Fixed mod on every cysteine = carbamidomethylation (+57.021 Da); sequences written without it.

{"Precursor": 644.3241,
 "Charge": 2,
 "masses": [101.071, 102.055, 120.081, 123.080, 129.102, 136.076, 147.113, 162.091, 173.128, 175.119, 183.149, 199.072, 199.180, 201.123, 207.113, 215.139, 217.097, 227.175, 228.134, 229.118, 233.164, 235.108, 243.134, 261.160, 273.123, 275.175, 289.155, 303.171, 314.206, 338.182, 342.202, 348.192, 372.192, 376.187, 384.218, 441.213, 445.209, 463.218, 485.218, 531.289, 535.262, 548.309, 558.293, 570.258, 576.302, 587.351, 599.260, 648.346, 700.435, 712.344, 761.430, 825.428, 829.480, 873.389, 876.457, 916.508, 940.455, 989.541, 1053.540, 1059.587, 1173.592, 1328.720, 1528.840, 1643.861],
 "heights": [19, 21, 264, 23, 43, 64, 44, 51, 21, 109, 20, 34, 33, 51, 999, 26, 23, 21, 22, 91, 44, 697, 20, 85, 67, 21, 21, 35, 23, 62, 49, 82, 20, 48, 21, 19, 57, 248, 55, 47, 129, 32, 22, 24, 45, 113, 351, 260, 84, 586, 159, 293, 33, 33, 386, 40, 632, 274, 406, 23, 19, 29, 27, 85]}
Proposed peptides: {"SFLDILNM[Oxidation]YR": 0.99}
Chemical formula: C58H90N14O17S | Precursor error: +0.6 ppm | Intensity explained: 86% | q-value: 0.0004
Peak assignments: 175.119 is y1, 338.182 is y2, 485.218 is y3, 599.260 is y4, 712.344 is y5, 825.428 is y6, 940.455 is y7, 1053.540 is y8, 235.108 is b2, 348.192 is b3, 463.218 is b4, 576.302 is b5, 535.262 is y4-CH4SO, 648.346 is y5-CH4SO, 761.430 is y6-CH4SO, 876.457 is y7-CH4SO, 989.541 is y8-CH4SO, 217.097 is b2-H2O, 445.209 is b4-H2O, 558.293 is b5-H2O, 207.113 is a2, 548.309 is a5, 199.180 is int IL-CO, 201.123 is int LD-CO, 227.175 is int IL, 228.134 is int LN, 229.118 is int LD, 233.164 is int FL-CO, 261.160 is int FL, 342.202 is int LDI, 376.187 is int FLD, 120.081 is immonium F, 136.076 is immonium Y

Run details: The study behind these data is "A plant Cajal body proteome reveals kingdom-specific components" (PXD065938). Derived from Nicotiana benthamiana. Proteolysis was carried out with trypsin. Note that fragments of known charge are reported as if singly charged.